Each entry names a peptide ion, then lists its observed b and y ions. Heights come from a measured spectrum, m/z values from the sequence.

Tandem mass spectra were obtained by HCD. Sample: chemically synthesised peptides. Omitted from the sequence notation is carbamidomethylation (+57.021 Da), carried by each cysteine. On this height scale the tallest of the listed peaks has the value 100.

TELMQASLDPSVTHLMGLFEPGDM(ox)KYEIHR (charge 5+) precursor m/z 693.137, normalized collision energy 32
(175.119,14) [y1]
(231.098,33) [b2]
(312.178,7) [y2]
(344.182,32) [b3]
(421.205,12) [y10+++]
(425.262,9) [y3]
(475.222,8) [b4]
(496.753,14) [y7++]
(554.305,10) [y4]
(582.777,5) [y9++]
(603.281,15) [b5]
(631.303,100) [y10++]
(674.318,10) [b6]
(695.825,6) [y11++]
(697.005,3) [y17+++]
(717.368,17) [y5]
(730.687,3) [y18+++]
(761.350,7) [b7]
(763.710,2) [y19+++]
(769.359,8) [y12++]
(792.721,8) [y20+++]
(825.072,46) [y21+++]
(825.901,2) [y13++]
(845.463,6) [y6]
(854.412,12) [y14++]
(863.414,10) [y22+++]
(874.434,2) [b8]
(901.109,2) [y23+++]
(919.932,14) [y15++]
(930.119,3) [y24+++]
(976.474,7) [y16++]
(989.461,1) [b9]
(992.498,5) [y7]
(1045.003,5) [y17++]
(1095.527,7) [y18++]
(1096.519,4) [b29+++]
(1107.525,1) [y8]
(1164.547,2) [y9]
(1188.577,2) [y20++]
(1261.599,13) [y10]
(1294.617,2) [y22++]

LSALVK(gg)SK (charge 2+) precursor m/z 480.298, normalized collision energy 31
(147.113,7) [y1]
(201.123,34) [b2]
(234.145,16) [y2]
(272.160,27) [b3]
(344.721,4) [y5++]
(380.240,3) [y6++]
(385.245,7) [b4]
(423.756,3) [y7++]
(476.283,76) [y3]
(575.351,100) [y4]
(688.435,56) [y5]
(759.472,98) [y6]
(846.504,91) [y7]

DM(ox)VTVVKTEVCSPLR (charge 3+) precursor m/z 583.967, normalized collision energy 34
(175.119,22) [y1]
(193.132,1) [y3++]
(263.070,100) [b2]
(288.203,3) [y2]
(316.663,2) [y5++]
(362.138,11) [b3]
(366.197,2) [y6++]
(385.256,11) [y3]
(463.186,4) [b4]
(472.288,15) [y4]
(545.290,24) [y9++]
(594.824,15) [y10++]
(632.318,23) [y5]
(639.807,2) [b11++]
(644.358,7) [y11++]
(694.882,24) [y12++]
(731.387,15) [y6]
(744.416,16) [y13++]
(860.429,11) [y7]
(961.477,29) [y8]
(1089.572,11) [y9]
(1188.641,2) [y10]